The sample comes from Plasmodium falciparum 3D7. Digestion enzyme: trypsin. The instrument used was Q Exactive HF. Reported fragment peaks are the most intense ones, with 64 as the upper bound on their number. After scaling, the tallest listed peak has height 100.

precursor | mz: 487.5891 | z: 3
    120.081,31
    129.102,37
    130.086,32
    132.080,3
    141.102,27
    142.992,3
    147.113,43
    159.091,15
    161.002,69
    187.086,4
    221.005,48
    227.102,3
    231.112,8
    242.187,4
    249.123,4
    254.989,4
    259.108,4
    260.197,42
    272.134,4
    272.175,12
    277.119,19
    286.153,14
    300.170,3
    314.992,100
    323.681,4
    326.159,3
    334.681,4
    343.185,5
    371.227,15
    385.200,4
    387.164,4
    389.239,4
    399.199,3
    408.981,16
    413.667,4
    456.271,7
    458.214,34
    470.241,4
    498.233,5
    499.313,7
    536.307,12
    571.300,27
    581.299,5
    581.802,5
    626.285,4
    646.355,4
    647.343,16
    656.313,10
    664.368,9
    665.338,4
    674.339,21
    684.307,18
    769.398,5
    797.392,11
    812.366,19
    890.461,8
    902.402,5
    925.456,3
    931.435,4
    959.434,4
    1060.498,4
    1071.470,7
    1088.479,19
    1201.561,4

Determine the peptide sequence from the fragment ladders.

With m/z 487.5891 and charge 3+, the precursor has a neutral mass of 1459.745 Da.

From a start of water plus a proton (19.018), the y ions read from the C-terminal end:
y1 147.113: +128.095 = K
y2 260.197: +113.084 = L/I
y3 389.239: +129.042 = E
y4 536.307: +147.068 = F
y5 664.368: +128.061 = Q
y7 890.461: +226.093 = a gap, perhaps E + P
From the last y ion up to MH+: 570.29 = an unassigned stretch

With a proton (1.007) as the starting point, the b ladder from the N-terminus reads:
b2 300.170: +299.163 = a gap, perhaps L/I + W
b3 456.271: +156.101 = R
b4 571.300: +115.029 = D
b6 797.392: +226.092 = a gap, perhaps E + P
b7 925.456: +128.064 = Q
b9 1201.561: +276.105 = a gap, perhaps E + F
From the end of the b ladder to the whole peptide (MH+, less water): 241.18 = a gap, perhaps K + L/I

Combined: (299.163 Da)RD(226.092 Da)QFELK. These steps give only the mass of each gap. Leu and Ile weigh the same, so both are written L.

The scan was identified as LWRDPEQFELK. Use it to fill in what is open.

299.163 Da is LW, whose residues add up to 299.163.
226.092 Da is PE, whose residues add up to 226.095.
Whole peptide: calculated 1459.746 Da, measured 1459.745.

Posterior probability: 99%
Peak annotations: 147.113 = y1 | 260.197 = y2 | 389.239 = y3 | 536.307 = y4 | 664.368 = y5 | 890.461 = y7 | 581.299 = y9²⁺ | 674.339 = y10²⁺ | 300.170 = b2 | 456.271 = b3 | 571.300 = b4 | 286.153 = b4²⁺ | 334.681 = b5²⁺ | 797.392 = b6 | 399.199 = b6²⁺ | 925.456 = b7 | 1201.561 = b9 | 129.102 = y1-H2O | 130.086 = y1-NH3 | 242.187 = y2-H2O | 371.227 = y3-H2O | 646.355 = y5-H2O | 647.343 = y5-NH3 | 323.681 = y5-H2O²⁺ | 665.338 = y10-H2O²⁺ | 272.175 = a2 | 769.398 = a6 | 458.214 = internal WRD | 498.233 = internal RDPE | 120.081 = imm(F) | 159.091 = imm(W) | 581.802 = y9²⁺ isotope